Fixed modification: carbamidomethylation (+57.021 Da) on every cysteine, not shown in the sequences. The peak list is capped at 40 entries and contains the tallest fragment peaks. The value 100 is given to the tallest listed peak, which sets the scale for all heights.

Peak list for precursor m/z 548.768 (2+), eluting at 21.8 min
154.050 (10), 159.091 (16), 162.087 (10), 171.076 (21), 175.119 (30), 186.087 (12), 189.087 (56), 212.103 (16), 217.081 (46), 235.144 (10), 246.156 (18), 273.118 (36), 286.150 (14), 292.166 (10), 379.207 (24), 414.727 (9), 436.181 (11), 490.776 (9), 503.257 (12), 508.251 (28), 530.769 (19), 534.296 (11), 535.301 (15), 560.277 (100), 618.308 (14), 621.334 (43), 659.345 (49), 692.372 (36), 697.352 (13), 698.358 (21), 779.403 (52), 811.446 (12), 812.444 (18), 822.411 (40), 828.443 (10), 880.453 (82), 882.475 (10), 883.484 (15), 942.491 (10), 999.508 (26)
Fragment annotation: y1 175.119, a2 189.087, b2 217.081, y3 379.207, y4 508.251, y5 621.334, y6 692.372, y7 779.403, y8 880.453
Peptide: TDTSALEGFR
Est. probability: 0.55
Runners-up: SETSALEGFR - 0.35
More than one peptide fits the precursor and some of the fragments.

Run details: Origin (species): Nicotiana benthamiana. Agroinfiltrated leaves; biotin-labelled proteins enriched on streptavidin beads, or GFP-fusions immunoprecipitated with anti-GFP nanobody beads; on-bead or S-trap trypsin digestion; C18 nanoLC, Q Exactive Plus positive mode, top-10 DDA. Conditions of this sample: material: leaf; treatment: biotin labelling; time: 2 h; extract: streptavidin enrichment of biotinylated proteins. Protease used: trypsin. Fragmentation type: HCD.